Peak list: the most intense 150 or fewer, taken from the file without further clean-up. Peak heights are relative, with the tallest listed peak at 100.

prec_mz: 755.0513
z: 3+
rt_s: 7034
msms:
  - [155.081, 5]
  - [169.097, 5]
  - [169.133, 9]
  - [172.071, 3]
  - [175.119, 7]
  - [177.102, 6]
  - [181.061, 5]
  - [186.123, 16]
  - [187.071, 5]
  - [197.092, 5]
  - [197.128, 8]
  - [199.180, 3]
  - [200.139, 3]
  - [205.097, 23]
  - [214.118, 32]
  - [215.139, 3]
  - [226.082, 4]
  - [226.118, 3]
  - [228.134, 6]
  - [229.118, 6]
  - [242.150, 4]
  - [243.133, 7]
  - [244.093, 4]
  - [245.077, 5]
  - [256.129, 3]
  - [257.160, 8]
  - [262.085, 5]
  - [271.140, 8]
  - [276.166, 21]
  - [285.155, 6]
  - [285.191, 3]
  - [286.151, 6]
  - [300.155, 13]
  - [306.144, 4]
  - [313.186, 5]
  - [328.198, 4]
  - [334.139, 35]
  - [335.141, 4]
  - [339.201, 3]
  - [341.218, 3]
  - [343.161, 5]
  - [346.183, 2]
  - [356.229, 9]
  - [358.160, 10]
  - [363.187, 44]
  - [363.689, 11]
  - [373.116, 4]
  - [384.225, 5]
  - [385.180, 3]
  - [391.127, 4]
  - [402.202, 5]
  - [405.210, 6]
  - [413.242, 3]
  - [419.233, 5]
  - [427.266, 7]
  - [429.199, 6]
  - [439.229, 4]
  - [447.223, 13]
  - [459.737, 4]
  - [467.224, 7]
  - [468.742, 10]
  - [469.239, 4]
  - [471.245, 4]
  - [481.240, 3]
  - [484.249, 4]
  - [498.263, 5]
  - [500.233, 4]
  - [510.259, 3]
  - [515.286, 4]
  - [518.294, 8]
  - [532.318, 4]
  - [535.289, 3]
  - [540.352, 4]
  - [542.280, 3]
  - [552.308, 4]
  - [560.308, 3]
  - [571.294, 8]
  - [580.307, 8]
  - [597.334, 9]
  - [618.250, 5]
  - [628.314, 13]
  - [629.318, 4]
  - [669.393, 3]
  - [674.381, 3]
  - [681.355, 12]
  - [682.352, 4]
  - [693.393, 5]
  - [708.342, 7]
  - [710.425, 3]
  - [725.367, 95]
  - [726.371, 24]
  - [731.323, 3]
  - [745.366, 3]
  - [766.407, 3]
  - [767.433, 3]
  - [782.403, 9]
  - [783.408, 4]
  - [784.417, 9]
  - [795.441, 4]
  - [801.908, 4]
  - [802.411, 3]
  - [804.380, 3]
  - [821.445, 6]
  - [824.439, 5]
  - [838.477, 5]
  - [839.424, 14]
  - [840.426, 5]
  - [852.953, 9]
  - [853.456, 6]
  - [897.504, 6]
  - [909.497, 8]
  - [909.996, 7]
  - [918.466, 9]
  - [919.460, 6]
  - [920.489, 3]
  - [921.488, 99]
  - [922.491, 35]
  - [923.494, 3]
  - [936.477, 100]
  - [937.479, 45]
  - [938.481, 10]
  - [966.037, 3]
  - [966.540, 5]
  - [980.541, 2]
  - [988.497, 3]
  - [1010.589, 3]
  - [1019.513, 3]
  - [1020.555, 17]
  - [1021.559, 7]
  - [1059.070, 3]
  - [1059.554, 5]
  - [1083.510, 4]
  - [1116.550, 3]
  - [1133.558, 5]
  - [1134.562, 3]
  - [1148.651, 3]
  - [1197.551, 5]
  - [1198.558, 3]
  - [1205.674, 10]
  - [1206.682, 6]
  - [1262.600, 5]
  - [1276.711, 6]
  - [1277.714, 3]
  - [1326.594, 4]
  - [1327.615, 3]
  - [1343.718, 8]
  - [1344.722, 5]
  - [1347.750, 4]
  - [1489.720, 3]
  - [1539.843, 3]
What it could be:
#1 VNVGNIIGAVENM[Oxidation]PGTYLETR 0.99
Modifications: oxidation on M13
Calculated monoisotopic mass: 2262.1314 Da
Error: +0.3 ppm
Share of listed intensity explained: 36%
Cleavages seen: 18 of 20
Species: Ruegeria pomeroyi
Precursor neutral mass: 2262.132 Da
Explained peaks: y1 175.119, a2 186.123, b2-NH3 197.092, b2 214.118, int. GAV 228.134, int. IGA 242.150, int. PGT 256.129, int. NVG 271.140, y2 276.166, int. GNI 285.155, a3 285.191, int. AVE 300.155, b3 313.186, int. NII 341.218, int. VEN 343.161, int. ENM[Oxidation]-H2O 373.116, int. VGNI 384.225, int. NVGN 385.180, int. ENM[Oxidation] 391.127, y3 405.210, y8-H2O++ 459.737, b5-NH3 467.224, y8++ 468.742, b5 484.249, y4 518.294, b6-NH3 580.307, b6 597.334, y5 681.355, b7-NH3 693.393, b7 710.425, b8 767.433, y6 782.403, y6 isotope 783.408, b9-NH3 821.445, b9 838.477, y7 839.424, y7 isotope 840.426, y8-H2O 918.466, y8 936.477, y8 isotope 937.479, y8 2nd isotope 938.481, y9-CH4SO 1019.513, y9 1083.510, y10-CH4SO 1133.558, y10-CH4SO isotope 1134.562, y10 1197.551, y10 isotope 1198.558, y11-CH4SO 1262.600, y11 1326.594, y14-CH4SO 1489.720
Probably co-isolated: FGELLDELAAGKVPVPGPQNGR (3+), giving b2 205.097, b3 334.139, y3 346.183, b4 447.223, b5 560.308, y5 571.294, y6 628.314, y7 725.367, b7 804.380, y8 824.439, y9 921.488, b9 988.497, y10 1020.555, b11 1116.550, y11 1148.651, y12 1205.674, y13 1276.711, b13 1343.718, y14 1347.750, b15 1539.843

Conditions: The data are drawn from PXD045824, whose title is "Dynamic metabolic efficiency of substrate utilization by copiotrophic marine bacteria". Organisms in this study: Alteromonas macleodii and Ruegeria pomeroyi DSS-3. Sample conditions: strain: DSS-3; material: cells; medium: glucose + acetate. Proteins were digested with trypsin. Mass spectrometer: Orbitrap Fusion.